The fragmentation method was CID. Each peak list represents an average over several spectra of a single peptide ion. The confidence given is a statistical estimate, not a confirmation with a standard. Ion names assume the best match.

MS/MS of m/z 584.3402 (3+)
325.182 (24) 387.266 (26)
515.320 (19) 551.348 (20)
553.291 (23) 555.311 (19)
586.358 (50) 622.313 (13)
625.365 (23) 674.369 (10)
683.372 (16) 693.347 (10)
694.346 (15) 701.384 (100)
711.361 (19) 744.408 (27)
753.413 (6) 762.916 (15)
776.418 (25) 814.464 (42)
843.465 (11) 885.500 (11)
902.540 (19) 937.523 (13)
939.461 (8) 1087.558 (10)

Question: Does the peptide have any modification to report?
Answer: No modifications to list.

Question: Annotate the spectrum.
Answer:
m/z 387.266: y3
m/z 515.320: y4
m/z 586.358: y5
m/z 701.384: y6
m/z 814.464: y7
m/z 885.500: y8
m/z 1087.558: y10
m/z 762.916: y14^2+
m/z 551.348: b5
m/z 937.523: b9
m/z 683.372: y6-H2O
m/z 325.182: int. PQV
m/z 553.291: int. PQVLD

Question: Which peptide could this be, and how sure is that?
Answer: LLPQVLDSALDAQVLR - 99%